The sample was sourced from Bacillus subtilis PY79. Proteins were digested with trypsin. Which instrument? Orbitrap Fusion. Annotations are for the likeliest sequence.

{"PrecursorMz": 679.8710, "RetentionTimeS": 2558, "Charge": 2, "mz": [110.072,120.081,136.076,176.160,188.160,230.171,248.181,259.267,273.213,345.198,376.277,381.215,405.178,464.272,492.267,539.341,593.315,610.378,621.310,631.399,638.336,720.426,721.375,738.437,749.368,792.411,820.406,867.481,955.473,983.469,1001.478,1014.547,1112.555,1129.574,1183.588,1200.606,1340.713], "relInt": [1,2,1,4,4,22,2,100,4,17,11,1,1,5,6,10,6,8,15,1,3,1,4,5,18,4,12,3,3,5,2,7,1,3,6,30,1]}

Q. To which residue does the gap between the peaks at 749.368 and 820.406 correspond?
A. The spacing comes out at 71.038. That corresponds to alanine (A), residue mass 71.037.

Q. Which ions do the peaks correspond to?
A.
- 120.081: imm. F
- 136.076: imm. Y
- 230.171: whole tag
- 345.198: b1
- 376.277: y1
- 405.178: internal-FEQ
- 464.272: a2
- 492.267: b2
- 539.341: y2
- 593.315: a3
- 610.378: y3
- 621.310: b3
- 720.426: y4-H2O
- 721.375: a4
- 738.437: y4
- 749.368: b4
- 792.411: a5
- 820.406: b5
- 867.481: y5
- 955.473: a6
- 983.469: b6
- 1014.547: y6

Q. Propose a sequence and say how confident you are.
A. (+229.16)-DFEQAYK(+229.16)
Probability: 0.99

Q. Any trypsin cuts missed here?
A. It has none.